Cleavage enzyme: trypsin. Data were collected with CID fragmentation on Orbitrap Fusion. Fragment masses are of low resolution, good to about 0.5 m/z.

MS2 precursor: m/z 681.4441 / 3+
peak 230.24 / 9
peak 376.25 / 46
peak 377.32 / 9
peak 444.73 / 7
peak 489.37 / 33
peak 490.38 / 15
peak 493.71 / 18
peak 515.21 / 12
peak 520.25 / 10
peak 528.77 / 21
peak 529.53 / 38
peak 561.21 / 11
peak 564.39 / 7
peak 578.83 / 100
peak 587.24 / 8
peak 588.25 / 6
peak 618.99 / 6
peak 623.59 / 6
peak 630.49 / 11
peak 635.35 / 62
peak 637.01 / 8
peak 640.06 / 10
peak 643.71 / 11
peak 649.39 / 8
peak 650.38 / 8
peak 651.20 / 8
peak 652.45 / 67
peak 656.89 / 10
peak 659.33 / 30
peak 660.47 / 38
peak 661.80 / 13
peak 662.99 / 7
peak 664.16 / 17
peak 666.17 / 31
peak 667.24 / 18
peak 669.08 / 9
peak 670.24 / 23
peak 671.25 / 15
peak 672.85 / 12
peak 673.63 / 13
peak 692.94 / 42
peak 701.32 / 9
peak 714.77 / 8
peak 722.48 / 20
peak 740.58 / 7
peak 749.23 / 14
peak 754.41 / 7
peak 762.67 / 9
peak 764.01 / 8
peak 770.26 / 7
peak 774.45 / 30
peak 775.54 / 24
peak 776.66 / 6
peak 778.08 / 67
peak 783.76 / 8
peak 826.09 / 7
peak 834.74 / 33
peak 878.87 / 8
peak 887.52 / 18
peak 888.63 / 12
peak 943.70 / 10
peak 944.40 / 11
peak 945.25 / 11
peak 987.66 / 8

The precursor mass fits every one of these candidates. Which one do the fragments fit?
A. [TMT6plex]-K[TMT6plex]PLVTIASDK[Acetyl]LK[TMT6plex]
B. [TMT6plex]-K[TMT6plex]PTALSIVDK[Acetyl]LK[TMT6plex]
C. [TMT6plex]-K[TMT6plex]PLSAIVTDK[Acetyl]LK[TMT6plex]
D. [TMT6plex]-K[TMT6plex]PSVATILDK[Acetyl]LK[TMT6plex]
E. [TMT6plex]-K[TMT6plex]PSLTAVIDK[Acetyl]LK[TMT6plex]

Answer: E, [TMT6plex]-K[TMT6plex]PSLTAVIDK[Acetyl]LK[TMT6plex].

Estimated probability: 99%
Identified fragments:
| m/z | ion |
|---|---|
| 376.25 | y1 |
| 377.32 | y1 iso1 |
| 489.37 | y2 |
| 490.38 | y2 iso1 |
| 493.71 | y6 2+ or b5 2+ |
| 528.77 | b6 2+ |
| 529.53 | y7 2+ |
| 578.83 | b7 2+ |
| 635.35 | b8 2+ |
| 659.33 | y3 |
| 754.41 | b3-NH3 |
| 774.45 | y4 |
| 887.52 | y5 |
| 888.63 | y5 iso1 |